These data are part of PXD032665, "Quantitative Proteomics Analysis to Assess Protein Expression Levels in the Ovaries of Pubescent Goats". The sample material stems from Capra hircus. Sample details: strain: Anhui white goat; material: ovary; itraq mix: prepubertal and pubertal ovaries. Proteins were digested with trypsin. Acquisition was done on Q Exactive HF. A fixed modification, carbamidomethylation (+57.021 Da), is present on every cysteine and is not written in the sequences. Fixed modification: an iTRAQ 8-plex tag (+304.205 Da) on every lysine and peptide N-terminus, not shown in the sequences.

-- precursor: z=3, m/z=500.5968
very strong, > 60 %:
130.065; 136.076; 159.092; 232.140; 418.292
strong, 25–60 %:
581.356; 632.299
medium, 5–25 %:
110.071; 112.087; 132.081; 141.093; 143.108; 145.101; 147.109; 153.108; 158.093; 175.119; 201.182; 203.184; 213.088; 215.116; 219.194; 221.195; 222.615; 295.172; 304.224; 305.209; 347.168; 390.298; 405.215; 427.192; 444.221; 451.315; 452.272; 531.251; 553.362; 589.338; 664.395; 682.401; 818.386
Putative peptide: LYTWTSPDGR, high
Modified residues: only the fixed ones
Molecular formula: C61[13C]7H102N17[15N]O20
Error: -2.5 ppm
Matched intensity: 67%
Protein: p97Bcnt protein (p97bcnt, B6F238)
Residues: 434-443
Taxon: Capra hircus
Explained peaks:
y1 +R 175.119
y2 +G 232.140
y3 +D 347.168
y4 +P 444.221
y4++ 222.615
y5 +S 531.251
y6 +T 632.299
y7 +W 818.386
b1 +L 418.292
b2 +Y 581.356
b3 +T 682.401
y1-NH3 158.093
y2-NH3 215.116
y4-NH3 427.192
b3-H2O 664.395
a1 390.298
a2 553.362
internal PD 213.088
imm(R-NH3) 112.087
imm(Y) 136.076
imm(W) 159.092